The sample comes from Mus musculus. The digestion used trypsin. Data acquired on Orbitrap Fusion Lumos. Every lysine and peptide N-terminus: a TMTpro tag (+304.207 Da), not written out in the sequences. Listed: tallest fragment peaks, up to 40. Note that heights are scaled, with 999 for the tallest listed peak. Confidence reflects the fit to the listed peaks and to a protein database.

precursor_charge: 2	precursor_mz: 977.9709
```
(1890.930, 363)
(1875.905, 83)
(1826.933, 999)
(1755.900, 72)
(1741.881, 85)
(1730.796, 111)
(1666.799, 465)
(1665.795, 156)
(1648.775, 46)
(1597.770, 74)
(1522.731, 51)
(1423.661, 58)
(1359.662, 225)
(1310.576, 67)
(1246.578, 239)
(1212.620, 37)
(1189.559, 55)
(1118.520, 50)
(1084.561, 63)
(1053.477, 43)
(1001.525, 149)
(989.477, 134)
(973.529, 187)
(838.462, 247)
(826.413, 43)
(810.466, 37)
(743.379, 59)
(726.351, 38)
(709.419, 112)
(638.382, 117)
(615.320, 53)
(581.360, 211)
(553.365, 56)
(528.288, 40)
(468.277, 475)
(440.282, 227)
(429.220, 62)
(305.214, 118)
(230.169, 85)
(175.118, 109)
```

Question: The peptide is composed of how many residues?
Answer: Residues: 14.

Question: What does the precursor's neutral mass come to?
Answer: 1953.927 Da, the result of (m/z minus 1.00728) times 2.

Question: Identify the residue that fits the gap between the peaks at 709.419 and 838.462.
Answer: The spacing of 129.043 matches glutamate (E), whose residue mass is 129.043.

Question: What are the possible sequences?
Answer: YLGAEYM[Oxidation]QSVGNM[Oxidation]R [high]

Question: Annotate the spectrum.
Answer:
y1	175.118
intact tag	305.214
y4-CH4SO	429.220
a1	440.282
b1	468.277
y5-CH4SO	528.288
a2	553.365
b2	581.360
y6-CH4SO	615.320
b3	638.382
b4	709.419
y7-CH4SO	743.379
a5	810.466
b5	838.462
a6	973.529
b6	1001.525
y9-CH4SO	1053.477
b7-CH4SO	1084.561
b8-CH4SO	1212.620
y12-CH4SO	1310.576
y13-CH4SO	1423.661

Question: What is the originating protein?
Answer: Serotransferrin (Tf, Q921I1), residues 668 to 681.

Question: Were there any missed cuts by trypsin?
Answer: Missed sites: 0.